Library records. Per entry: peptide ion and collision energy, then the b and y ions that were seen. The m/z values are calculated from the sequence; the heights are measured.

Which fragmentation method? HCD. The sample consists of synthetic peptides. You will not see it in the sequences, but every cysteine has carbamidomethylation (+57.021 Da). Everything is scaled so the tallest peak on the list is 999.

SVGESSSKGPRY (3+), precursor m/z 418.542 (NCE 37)
182.08 50 y1
187.11 170 b2
310.68 80 y5^2+
354.20 60 y6^2+
397.71 120 y7^2+
435.24 160 y3
441.23 260 y8^2+
492.26 999 y4
505.75 50 y9^2+
534.26 160 y10^2+
620.35 340 y5
707.38 470 y6
794.42 360 y7
881.45 739 y8

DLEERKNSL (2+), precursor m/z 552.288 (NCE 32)
132.10 73 y1
219.13 200 y2
229.12 436 b2
333.18 36 y3
358.16 91 b3
373.71 91 y6^2+
386.20 36 b6^2+
438.23 381 y7^2+
443.22 272 b7^2+
461.27 54 y4
486.74 254 b8^2+
494.77 527 y8^2+
617.37 200 y5
643.30 73 b5
746.42 436 y6
771.40 272 b6
875.46 999 y7
885.44 145 b7
972.47 18 b8

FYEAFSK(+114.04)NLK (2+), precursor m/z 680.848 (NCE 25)
147.11 70 y1
260.20 30 y2
311.14 589 b2
374.24 80 y3
425.74 30 y6^2+
440.18 340 b3
461.26 30 y7^2+
511.22 200 b4
525.78 130 y8^2+
607.31 220 y9^2+
616.38 120 y4
658.29 50 b5
703.41 490 y5
745.32 20 b6
850.48 599 y6
921.52 719 y7
987.46 30 b7
1050.56 999 y8
1101.50 20 b8
1213.62 80 y9
1214.58 70 b9

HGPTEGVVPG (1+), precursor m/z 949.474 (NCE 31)
195.09 40 b2
393.19 40 b4
522.23 160 b5
579.25 90 b6
678.32 539 b7
755.39 30 y8
777.39 999 b8

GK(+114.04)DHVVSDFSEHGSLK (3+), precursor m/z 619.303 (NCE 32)
147.11 799 y1
271.16 140 y5^2+
326.16 230 b5^2+
404.25 330 y4
452.73 769 y8^2+
476.73 240 b8^2+
541.31 799 y5
552.25 440 b4
603.29 240 y11^2+
651.32 639 b5
670.35 410 y6
721.36 410 y13^2+
726.83 210 b12^2+
750.39 430 b6
755.34 290 b13^2+
757.38 999 y7
778.87 280 y14^2+
798.86 350 b14^2+
904.45 420 y8
952.45 719 b8
1019.48 230 y9
1099.52 270 b9
1106.51 749 y10
1205.58 290 y11

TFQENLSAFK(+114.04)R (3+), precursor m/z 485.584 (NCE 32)
175.12 160 y1
249.12 150 b2
282.67 90 y3^2+
318.18 40 y4^2+
361.70 20 y5^2+
377.18 80 b3
417.26 290 y2
506.22 90 b4
564.33 719 y3
620.27 180 b5
635.36 949 y4
722.39 999 y5
733.35 90 b6
835.48 110 y6
949.52 110 y7
1078.56 30 y8

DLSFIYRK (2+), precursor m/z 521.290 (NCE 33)
147.11 340 y1
229.12 310 b2
290.18 30 y4^2+
303.21 40 y2
316.15 130 b3
363.72 70 y5^2+
407.23 220 y6^2+
463.22 20 b4
463.78 50 y7^2+
466.28 290 y3
579.36 410 y4
726.43 440 y5
813.46 999 y6

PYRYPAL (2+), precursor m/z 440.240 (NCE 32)
132.10 250 y1
203.14 30 y2
261.12 50 b2
290.65 470 b4^2+
300.19 130 y3
339.17 210 b5^2+
374.69 160 b6^2+
417.22 320 b3
463.26 60 y4
580.29 589 b4
619.36 290 y5
677.34 20 b5
748.38 340 b6
782.42 999 y6

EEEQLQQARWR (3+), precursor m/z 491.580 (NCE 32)
175.12 80 y1
259.09 50 b2
259.15 10 y3^2+
294.67 70 y4^2+
358.70 250 y5^2+
361.20 50 y2
422.73 689 y6^2+
479.27 999 y7^2+
543.30 599 y8^2+
607.82 759 y9^2+
672.34 120 y10^2+

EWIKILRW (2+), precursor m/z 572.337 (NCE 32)
205.10 278 y1
316.13 444 b2
358.23 139 y5^2+
361.20 139 y2
414.78 111 y6^2+
470.29 139 b7^2+
474.28 389 y3
507.82 166 y7^2+
587.37 666 y4
715.46 999 y5
828.55 611 y6

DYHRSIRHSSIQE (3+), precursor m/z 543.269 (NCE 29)
148.06 240 y1
276.12 70 y2
464.74 20 b7^2+
485.26 70 y8^2+
533.27 20 b8^2+
576.79 40 b9^2+
620.30 509 b10^2+
675.36 30 y11^2+
676.84 999 b11^2+
740.87 500 b12^2+

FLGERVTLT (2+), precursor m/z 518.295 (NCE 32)
120.07 110 y1
261.16 110 b2
388.22 20 y7^2+
402.22 20 b7^2+
444.76 30 y8^2+
589.37 30 y5
603.32 20 b5
702.39 20 b6
718.41 30 y6
775.43 999 y7
803.44 160 b7
888.51 220 y8
916.53 100 b8

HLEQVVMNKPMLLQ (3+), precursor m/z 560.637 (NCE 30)
147.08 999 y1
251.15 270 b2
254.63 40 b4^2+
260.16 230 y2
304.16 40 b5^2+
353.70 30 b6^2+
380.19 80 b3
508.25 500 b4
540.29 20 b9^2+
588.81 20 b10^2+
601.34 180 y5
607.32 749 b5
654.33 70 b11^2+
706.39 400 b6
710.88 80 b12^2+
729.43 60 y6
767.42 50 b13^2+
837.43 110 b7
843.48 120 y7
951.47 90 b8
974.52 200 y8
1073.58 30 y9
1079.57 30 b9